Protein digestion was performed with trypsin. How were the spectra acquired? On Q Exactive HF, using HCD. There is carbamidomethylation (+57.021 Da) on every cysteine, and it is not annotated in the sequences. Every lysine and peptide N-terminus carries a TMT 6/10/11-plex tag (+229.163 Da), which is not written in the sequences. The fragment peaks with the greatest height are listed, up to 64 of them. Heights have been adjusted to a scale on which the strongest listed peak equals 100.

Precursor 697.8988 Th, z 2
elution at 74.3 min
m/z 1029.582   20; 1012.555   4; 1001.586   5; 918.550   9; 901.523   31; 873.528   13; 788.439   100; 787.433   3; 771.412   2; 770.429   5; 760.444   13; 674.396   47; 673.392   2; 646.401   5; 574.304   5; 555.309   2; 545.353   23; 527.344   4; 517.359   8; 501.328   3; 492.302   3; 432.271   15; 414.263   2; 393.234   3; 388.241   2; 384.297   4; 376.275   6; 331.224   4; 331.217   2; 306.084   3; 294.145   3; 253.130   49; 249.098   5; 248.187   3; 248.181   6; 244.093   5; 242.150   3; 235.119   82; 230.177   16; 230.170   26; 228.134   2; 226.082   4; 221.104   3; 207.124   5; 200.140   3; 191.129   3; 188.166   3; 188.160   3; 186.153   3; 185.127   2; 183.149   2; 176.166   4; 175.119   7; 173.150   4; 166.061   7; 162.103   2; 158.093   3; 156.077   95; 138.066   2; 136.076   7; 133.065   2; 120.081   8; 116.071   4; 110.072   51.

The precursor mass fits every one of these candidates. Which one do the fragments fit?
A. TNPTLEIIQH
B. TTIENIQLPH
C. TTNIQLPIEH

Answer: B

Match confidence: high, 99%
Fragment ions: 788.439 b5, 156.077 y1, 235.119 y2-H2O, 110.072 imm(H), 253.130 y2, 674.396 b4, 901.523 b6, 230.170 intact tag, 545.353 b3, 1029.582 b7, 432.271 b2, 760.444 a5, 873.528 a6, 517.359 a3, 770.429 b5-H2O, 646.401 a4, 1001.586 a7, 244.093 int. EN, 226.082 int. EN-H2O, 1012.555 b7-NH3, 527.344 b3-H2O, 200.140 int. NI-CO, 242.150 int. IQ, 771.412 b5-NH3, 414.263 b2-H2O, 331.217 b1, 228.134 int. NI, 138.066 y1-H2O